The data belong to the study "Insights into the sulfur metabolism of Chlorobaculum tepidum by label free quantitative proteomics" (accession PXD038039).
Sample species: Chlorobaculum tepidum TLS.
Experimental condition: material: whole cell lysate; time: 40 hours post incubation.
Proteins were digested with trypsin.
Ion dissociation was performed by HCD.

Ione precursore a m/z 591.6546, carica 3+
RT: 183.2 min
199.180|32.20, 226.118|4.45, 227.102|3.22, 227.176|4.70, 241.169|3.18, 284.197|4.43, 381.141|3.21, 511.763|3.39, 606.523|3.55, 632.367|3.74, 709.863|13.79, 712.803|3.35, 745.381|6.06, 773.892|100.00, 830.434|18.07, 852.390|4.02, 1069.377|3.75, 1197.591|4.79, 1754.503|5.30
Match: IIGPSIEAEVAEKMASK
Estimated probability: 60%
Runners-up: something unlisted, 40%
Neutral mass: 1771.942 Da
Assigned peaks: 773.892 [y15(2+)], 199.180 [a2], 830.434 [y16(2+)], 745.381 [y14(2+)], 227.176 [b2], 284.197 [b3]